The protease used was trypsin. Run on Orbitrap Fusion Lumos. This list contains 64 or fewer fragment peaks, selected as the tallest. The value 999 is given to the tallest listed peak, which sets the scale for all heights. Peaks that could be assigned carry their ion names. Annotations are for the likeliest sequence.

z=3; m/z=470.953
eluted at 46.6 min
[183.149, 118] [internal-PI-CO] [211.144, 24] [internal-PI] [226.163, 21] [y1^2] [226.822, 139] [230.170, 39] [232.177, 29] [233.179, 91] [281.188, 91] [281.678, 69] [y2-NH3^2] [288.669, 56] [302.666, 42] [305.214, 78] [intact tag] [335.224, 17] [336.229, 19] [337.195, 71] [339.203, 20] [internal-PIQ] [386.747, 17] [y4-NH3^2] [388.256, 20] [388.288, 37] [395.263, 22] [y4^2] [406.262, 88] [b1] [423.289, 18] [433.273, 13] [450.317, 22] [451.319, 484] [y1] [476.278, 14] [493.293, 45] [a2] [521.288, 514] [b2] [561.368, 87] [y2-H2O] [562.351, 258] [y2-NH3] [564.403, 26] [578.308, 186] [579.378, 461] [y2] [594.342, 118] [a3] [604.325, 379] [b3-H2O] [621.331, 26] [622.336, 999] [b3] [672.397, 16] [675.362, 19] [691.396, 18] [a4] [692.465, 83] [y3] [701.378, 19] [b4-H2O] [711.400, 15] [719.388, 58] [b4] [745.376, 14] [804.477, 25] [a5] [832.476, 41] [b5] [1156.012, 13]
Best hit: [TMTpro]-TDTPIQK[TMTpro] (prob. 99%)
Modifications: a TMTpro tag on the N-terminus and a TMTpro tag on K7; Formula: C50[13C]14H109N11[15N]4O19; Intensity explained: 80%; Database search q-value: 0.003; Measured neutral mass: 1409.837 Da; Order taken from the database: none